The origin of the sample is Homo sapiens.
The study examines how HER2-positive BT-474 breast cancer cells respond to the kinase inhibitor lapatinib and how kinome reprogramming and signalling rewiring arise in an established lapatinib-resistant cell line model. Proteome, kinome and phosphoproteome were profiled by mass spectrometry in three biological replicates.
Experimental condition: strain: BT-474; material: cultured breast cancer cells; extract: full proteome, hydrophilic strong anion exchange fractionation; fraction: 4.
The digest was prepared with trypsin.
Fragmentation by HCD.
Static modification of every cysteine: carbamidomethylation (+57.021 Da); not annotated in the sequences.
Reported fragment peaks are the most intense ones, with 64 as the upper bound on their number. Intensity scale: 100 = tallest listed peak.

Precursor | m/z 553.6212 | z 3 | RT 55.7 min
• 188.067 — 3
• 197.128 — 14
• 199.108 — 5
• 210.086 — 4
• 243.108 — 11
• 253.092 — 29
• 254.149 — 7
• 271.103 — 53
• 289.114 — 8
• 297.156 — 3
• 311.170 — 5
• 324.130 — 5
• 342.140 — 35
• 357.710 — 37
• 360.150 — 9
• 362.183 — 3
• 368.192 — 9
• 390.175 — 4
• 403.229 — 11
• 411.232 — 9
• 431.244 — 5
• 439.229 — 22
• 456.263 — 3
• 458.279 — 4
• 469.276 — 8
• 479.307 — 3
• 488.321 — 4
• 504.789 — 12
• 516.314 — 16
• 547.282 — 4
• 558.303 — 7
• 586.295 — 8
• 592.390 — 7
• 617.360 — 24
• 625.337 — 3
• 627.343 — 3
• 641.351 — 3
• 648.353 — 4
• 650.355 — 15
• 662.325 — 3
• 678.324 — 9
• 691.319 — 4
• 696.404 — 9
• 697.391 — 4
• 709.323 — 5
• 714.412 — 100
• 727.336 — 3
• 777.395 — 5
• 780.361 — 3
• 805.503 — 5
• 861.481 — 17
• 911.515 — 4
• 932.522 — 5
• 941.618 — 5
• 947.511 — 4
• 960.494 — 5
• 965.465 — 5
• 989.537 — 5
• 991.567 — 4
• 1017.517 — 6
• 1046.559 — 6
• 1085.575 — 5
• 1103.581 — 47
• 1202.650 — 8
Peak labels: 403.229 is y3, 516.314 is y4, 617.360 is y5, 714.412 is y6, 357.710 is y6^2, 861.481 is y7, 431.244 is y7^2, 932.522 is y8, 989.537 is y9, 1046.559 is y10, 1103.581 is y11, 1202.650 is y12, 650.355 is y13^2, 188.067 is b2, 289.114 is b3, 360.150 is b4, 727.336 is b9, 696.404 is y6-18, 697.391 is y6-17, 1085.575 is y11-18, 641.351 is y13-18^2, 271.103 is b3-18, 342.140 is b4-18, 709.323 is b9-18, 780.361 is b10-18, 197.128 is int. PV, 199.108 is int. PT, 243.108 is int. GGGA, 254.149 is int. PVG, 311.170 is int. PVGG, 368.192 is int. PVGGG, 439.229 is int. PVGGGA
Top hit: (+43.01)-GSTAPVGGGAFPTIVER - 0.99
Chemical formula: C72H115N21O24 | Monoisotopic mass: 1657.8424 Da | Precursor error: -0.4 ppm | Intensity explained: 73% | Bonds covered: 13 of 16 | Protein: Protein disulfide-isomerase A6 (PDIA6, Q15084) | Position in protein: 393-409 | Protein's organism: Homo sapiens | Measured neutral mass: 1657.842 Da